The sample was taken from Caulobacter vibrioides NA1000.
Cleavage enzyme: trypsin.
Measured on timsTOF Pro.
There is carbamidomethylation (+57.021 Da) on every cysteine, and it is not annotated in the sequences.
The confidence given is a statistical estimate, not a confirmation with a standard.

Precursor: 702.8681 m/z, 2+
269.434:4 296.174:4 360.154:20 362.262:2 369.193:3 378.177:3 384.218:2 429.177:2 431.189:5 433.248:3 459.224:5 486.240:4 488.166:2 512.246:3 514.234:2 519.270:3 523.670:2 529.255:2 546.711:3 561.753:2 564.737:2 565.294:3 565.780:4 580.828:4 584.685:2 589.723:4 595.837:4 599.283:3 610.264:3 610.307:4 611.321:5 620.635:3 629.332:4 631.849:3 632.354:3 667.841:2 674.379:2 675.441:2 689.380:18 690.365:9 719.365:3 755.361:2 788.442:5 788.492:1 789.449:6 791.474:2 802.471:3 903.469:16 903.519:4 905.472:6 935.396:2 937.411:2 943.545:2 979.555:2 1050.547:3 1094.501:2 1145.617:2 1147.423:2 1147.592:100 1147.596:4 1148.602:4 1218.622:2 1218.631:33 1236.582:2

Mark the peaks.
| m/z | ion |
|---|---|
| 519.270 | y_4 |
| 632.354 | y_5 |
| 689.380 | y_6 |
| 788.442 | y_7 |
| 903.469 | y_8 |
| 1050.547 | y_9 |
| 1147.592 | y_10 |
| 1218.631 | y_11 |
| 565.294 | y_10-H2O^2+ |
| 565.780 | y_10-NH3^2+ |
| 599.283 | b_6-H2O |
| 360.154 | int(PFD) |
| 431.189 | int(APFD) |
| 459.224 | int(PFDV) |
| 629.332 | int(PFDVGI) |
| 1148.602 | y_10 isotope |

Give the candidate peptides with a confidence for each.
  SVAPFDVGIVNMR [0.99]

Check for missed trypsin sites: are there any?
Zero.

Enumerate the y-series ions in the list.
y4, y5, y6, y7, y8, y9, y10 and y11.

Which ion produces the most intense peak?
m/z 1147.592 is y_10: the last 10 residues (PFDVGIVNMR), charge 1+.